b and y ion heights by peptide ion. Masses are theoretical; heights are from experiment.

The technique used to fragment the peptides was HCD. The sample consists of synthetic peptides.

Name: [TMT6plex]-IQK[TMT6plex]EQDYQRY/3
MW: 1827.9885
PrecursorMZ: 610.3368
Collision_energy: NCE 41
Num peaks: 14
182.08 12 y1+
338.18 7 y2+
343.25 33 b1+
414.79 16 b3++
466.24 54 y3+
471.31 20 b2+
479.31 21 b4++
543.34 13 b5++
600.85 100 b6++
629.30 76 y4+
682.38 11 b7++
743.88 9 y9++
746.41 16 b8++
872.39 9 y6+

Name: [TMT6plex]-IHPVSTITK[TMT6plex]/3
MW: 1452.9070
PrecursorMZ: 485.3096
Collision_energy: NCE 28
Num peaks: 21
239.17 2 y2++
240.66 8 b2++
289.19 22 b3++
295.71 3 y3++
338.72 73 b4++
343.25 12 b1+
376.28 26 y1+
382.24 29 b5++
432.76 20 b6++
477.32 100 y2+
480.31 90 b2+
487.81 10 y7++
489.30 4 b7++
539.83 2 b8++
590.41 18 y3+
676.43 4 b4+
691.46 12 y4+
763.47 2 b5+
778.49 48 y5+
864.51 2 b6+
877.56 2 y6+

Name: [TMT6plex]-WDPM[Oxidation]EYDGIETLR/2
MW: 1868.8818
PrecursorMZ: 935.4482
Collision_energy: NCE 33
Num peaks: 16
175.12 11 y1+
288.20 2 y2+
389.25 9 y3+
416.25 15 b1+
518.29 2 y4+
531.28 100 b2+
688.40 50 y6+
803.43 2 y7+
904.41 8 b5+
966.49 7 y8+
1067.47 1 b6+
1095.53 3 y9+
1182.50 6 b7+
1239.52 2 b8+
1339.62 14 y11+
1454.65 1 y12+

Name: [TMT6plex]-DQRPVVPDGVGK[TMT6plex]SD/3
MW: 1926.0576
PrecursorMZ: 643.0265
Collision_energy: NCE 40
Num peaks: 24
134.04 3 y1+
315.18 24 b3++
345.20 93 b1+
413.24 22 b5++
462.78 20 b6++
473.26 19 b2+
502.27 13 y8++
511.30 5 b7++
568.82 100 b8++
578.33 13 y3+
597.33 12 b9++
629.36 9 b3+
635.36 56 y4+
646.86 7 b10++
734.42 10 y5+
791.45 85 y6+
791.94 34 y13++
906.47 20 y7+
924.55 14 b6+
1003.53 51 y8+
1102.59 4 y9+
1136.63 12 b8+
1193.65 5 b9+
1298.72 4 y11+

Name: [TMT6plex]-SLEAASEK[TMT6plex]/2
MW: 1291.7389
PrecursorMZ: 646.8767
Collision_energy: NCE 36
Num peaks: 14
317.20 62 b1+
376.28 100 y1+
430.29 36 b2+
505.32 25 y2+
559.33 83 b3+
592.35 33 y3+
630.37 49 b4+
663.39 47 y4+
701.40 42 b5+
734.42 73 y5+
788.44 22 b6+
863.47 49 y6+
917.48 24 b7+
976.55 30 y7+

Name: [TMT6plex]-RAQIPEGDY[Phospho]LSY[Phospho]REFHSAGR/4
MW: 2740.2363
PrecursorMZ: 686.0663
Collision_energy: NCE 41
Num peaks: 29
175.12 59 y1+
193.64 20 b1++
229.16 16 b2++
232.14 22 y2+
264.14 8 y5++
293.19 87 b3++
303.18 25 y3+
349.73 29 b4++
386.27 9 b1+
390.21 56 y4+
398.26 17 b5++
457.31 37 b2+
462.78 36 b6++
480.24 13 y8++
491.29 10 b7++
527.27 38 y5+
548.80 100 b8++
585.37 35 b3+
601.76 11 y9++
645.27 11 y10++
646.96 6 b13+++
670.32 22 b9++
674.34 29 y6+
698.45 29 b4+
701.82 10 y11++
803.38 21 y7+
823.33 12 y12++
909.36 8 y14++
1096.59 6 b8+

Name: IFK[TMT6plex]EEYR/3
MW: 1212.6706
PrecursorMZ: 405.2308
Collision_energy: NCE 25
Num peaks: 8
175.12 10 y1+
261.16 7 b2+
309.71 5 b3++
338.18 16 y2+
467.22 7 y3+
477.27 100 y5++
550.80 88 y6++
596.27 15 y4+

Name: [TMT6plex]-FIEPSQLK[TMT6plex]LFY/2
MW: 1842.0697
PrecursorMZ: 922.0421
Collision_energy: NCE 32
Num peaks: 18
377.24 44 b1+
490.32 34 b2+
612.86 3 y8++
619.37 86 b3+
701.43 71 b8++
716.42 2 b4+
757.97 66 b9++
799.49 16 y4+
803.45 6 b5+
831.51 73 b10++
912.58 23 y5+
931.51 15 b6+
1040.63 4 y6+
1044.59 11 b7+
1127.67 4 y7+
1224.72 100 y8+
1353.76 32 y9+
1466.85 31 y10+

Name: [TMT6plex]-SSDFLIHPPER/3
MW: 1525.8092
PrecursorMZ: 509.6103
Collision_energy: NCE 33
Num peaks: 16
175.12 9 y1+
249.64 15 y4++
318.17 18 y5++
374.71 1 y6++
401.21 11 y3+
498.27 100 y4+
504.78 2 y8++
515.28 9 b7++
519.26 23 b3+
635.33 24 y5+
666.33 30 b4+
676.86 1 b10++
748.41 6 y6+
779.41 46 b5+
892.50 32 b6+
1029.56 1 b7+

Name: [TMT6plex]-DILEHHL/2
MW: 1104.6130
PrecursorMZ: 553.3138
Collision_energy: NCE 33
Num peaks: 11
269.16 90 y2+
345.20 10 b1+
406.22 14 y3+
419.24 21 b5++
458.28 13 b2+
487.77 54 b6++
571.37 18 b3+
648.35 2 y5+
700.41 89 b4+
761.43 2 y6+
837.47 100 b5+

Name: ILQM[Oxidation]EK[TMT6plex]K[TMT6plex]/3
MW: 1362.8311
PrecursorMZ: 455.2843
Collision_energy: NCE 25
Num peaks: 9
227.18 16 b2+
355.23 6 b3+
367.27 16 y2++
376.28 14 y1+
431.79 20 y3++
494.79 2 b6++
505.31 50 y4++
569.34 100 y5++
625.88 23 y6++

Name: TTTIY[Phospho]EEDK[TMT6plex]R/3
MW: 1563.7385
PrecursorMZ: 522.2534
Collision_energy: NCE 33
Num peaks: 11
203.10 14 b2+
266.69 30 y2++
304.15 1 b3+
324.21 3 y3++
388.73 3 y4++
453.25 4 y5++
532.38 6 y2+
574.76 47 y6++
631.30 38 y7++
681.83 100 y8++
732.35 9 y9++

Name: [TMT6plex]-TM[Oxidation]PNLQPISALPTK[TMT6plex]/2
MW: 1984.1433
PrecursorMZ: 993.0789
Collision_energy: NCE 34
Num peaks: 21
331.22 14 b1+
376.28 22 y1+
477.32 3 y2+
478.25 17 b2+
528.34 1 y8++
574.38 100 y3+
687.46 15 y4+
689.35 3 b4+
754.46 2 y12++
758.50 7 y5+
802.43 7 b5+
845.53 16 y6+
930.49 21 b6+
958.61 2 y7+
1055.67 39 y8+
1140.63 2 b8+
1183.72 4 y9+
1296.81 1 y10+
1298.70 3 b10+
1411.78 4 b11+
1507.90 4 y12+